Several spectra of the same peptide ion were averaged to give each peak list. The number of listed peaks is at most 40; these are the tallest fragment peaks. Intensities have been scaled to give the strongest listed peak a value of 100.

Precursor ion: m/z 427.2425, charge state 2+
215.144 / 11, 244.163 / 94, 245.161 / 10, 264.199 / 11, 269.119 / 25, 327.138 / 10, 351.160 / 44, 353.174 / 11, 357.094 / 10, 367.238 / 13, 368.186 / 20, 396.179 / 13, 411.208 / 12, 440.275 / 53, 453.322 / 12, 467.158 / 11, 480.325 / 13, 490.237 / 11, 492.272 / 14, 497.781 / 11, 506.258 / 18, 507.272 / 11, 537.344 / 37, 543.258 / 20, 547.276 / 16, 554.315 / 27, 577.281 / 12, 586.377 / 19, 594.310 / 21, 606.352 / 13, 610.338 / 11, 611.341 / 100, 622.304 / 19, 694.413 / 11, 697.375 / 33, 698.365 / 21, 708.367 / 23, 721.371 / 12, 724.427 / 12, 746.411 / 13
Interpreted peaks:
ion	m/z
y2 +PK	244.163
y4 +PV	440.275
y5 +N	554.315
y6 +G	611.341
y7 +L	724.427
b6	610.338
y6-NH3	594.310
b4-H2O	396.179
a2	215.144
internal GNP	269.119
internal GNPV	368.186
Top candidate: ELGNPVPK 99%
Theoretical neutral mass: 852.4705 Da | Matched intensity: 45%

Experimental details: The sample was sourced from Zea mays. The fragmentation method was CID.